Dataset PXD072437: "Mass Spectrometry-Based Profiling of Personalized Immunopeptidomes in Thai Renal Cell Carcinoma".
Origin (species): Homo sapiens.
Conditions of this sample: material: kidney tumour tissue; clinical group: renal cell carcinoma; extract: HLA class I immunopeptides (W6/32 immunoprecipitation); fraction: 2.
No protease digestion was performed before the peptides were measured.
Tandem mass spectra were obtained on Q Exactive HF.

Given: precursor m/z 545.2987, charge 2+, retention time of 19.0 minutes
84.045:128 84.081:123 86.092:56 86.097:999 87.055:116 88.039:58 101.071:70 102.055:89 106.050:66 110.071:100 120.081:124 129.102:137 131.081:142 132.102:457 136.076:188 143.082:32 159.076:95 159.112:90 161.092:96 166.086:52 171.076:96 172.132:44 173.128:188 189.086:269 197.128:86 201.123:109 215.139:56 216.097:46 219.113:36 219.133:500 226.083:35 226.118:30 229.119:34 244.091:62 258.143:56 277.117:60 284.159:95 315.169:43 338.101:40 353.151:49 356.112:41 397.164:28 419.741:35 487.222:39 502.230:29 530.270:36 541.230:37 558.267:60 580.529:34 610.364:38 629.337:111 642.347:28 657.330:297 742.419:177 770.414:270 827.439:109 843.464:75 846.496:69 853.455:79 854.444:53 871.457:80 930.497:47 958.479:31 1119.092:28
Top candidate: NESRAVITSL (near certain, 99%)
Precursor error: +0.2 ppm; Matched intensity: 65%; Bonds covered: 7 of 9; Source protein: Protein transport protein Sec24C (SEC24C, P53992); Species: Homo sapiens
Marked peaks: immonium L/I at 86.097 | y2 at 219.133 | y1 at 132.102 | b6 at 657.330 | b7 at 770.414 | internal-TS at 189.086 | a7 at 742.419 | immonium E-H2O at 84.045 | a1 at 87.055 | a6 at 629.337 | y2-H2O at 201.123 | internal-TS-H2O at 171.076 | internal-TS-CO at 161.092 | immonium E at 102.055 | internal-IT-H2O at 197.128 | b8 at 871.457 | b8-H2O at 853.455 | a8 at 843.464 | y8 at 846.496 | b2 at 244.091 | b5 at 558.267 | internal-IT at 215.139 | b8-NH3 at 854.444 | a9 at 930.497 | a2 at 216.097 | b4 at 487.222 | b5-NH3 at 541.230 | b2-H2O at 226.083 | b9 at 958.479